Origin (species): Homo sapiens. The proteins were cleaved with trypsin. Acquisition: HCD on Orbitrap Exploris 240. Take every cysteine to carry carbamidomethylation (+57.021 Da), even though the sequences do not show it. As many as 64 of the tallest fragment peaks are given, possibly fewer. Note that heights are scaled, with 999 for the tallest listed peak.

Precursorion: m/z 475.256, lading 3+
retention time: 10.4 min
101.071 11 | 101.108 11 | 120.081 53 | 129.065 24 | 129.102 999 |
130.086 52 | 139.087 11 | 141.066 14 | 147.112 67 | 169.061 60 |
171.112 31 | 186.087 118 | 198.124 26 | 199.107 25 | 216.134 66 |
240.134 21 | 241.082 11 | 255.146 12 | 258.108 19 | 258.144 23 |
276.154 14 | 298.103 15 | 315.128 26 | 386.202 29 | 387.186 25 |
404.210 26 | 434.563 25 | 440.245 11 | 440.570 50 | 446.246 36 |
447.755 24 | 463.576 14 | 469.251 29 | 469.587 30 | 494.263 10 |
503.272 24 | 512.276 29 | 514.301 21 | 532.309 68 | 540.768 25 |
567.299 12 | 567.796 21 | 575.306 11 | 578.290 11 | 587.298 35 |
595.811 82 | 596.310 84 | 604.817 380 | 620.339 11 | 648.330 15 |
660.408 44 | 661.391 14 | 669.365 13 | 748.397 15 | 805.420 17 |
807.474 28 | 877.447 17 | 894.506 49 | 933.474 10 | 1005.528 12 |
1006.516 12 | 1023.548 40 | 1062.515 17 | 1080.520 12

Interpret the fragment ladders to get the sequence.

The 3+ precursor at m/z 475.256 corresponds to a neutral mass of 1422.746 Da.

y series from the C-terminal end, starting value H2O + H+ (19.018):
y1 147.112: +128.094 = K
y2 276.154: +129.042 = E
y3 404.210: +128.056 = Q
y4 532.309: +128.099 = K
y5 660.408: +128.099 = K
y6 807.474: +147.066 = F
y7 894.506: +87.032 = S
y8 1023.548: +129.042 = E
Intact peptide (MH+) less the final y ion: 400.21 = a gap, left open

These singly charged ions give only part of the sequence: (400.21 Da)ESFKKQEK.

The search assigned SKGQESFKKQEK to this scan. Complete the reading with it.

SKGQ weighs 400.207, for the gap of 400.21.
The peptide's calculated mass is 1422.747 Da.

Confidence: 99%
Fragment annotation: 101.071 immonium Q | 101.108 immonium K | 120.081 immonium F | 129.102 y1-H2O | 130.086 y1-NH3 | 147.112 y1 | 186.087 int GQ | 198.124 b2-H2O | 199.107 b2-NH3 | 216.134 b2 | 255.146 b3-H2O | 258.108 int QE | 258.144 y2-H2O | 276.154 y2 | 315.128 int GQE | 386.202 y3-H2O | 387.186 y3-NH3 | 404.210 y3 | 446.246 y11^3 | 447.755 y7^2 | 469.251 parent-H2O^3 | 469.587 parent-NH3^3 | 503.272 y8-H2O^2 | 512.276 y8^2 | 514.301 y4-H2O | 532.309 y4 | 567.299 y9-H2O^2 | 567.796 y9-NH3^2 | 595.811 y10-H2O^2 | 596.310 y10-NH3^2 | 604.817 y10^2 | 660.408 y5 | 807.474 y6 | 894.506 y7 | 1005.528 y8-H2O | 1006.516 y8-NH3 | 1023.548 y8